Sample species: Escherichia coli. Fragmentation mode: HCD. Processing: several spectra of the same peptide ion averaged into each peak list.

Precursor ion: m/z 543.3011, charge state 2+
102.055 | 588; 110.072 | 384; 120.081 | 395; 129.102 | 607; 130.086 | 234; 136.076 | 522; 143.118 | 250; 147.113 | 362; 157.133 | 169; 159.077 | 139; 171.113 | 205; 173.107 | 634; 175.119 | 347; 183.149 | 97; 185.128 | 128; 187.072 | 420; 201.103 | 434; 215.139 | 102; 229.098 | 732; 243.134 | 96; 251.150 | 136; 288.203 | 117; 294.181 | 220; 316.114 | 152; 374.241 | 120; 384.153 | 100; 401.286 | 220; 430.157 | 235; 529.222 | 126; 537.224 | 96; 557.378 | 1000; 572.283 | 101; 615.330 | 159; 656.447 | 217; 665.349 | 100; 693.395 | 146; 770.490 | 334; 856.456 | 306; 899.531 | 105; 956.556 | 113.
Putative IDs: {"[+58.0055]-AGENVGVLLR": 0.99}
Modifications: carboxymethylation on the N-terminus | Theoretical neutral mass: 1084.5877 Da | Backbone bonds with an ion: 8 of 9 | Stretches of unproven order: G6-V7
Assignments: 557.378: y5 | 102.055: a1 | 187.072: b2 | 175.119: y1 | 770.490: y7 | 430.157: b4 | 401.286: y3 | 656.447: y6 | 316.114: b3 | 159.077: a2 | 529.222: b5 | 288.203: y2 | 956.556: y9 | 899.531: y8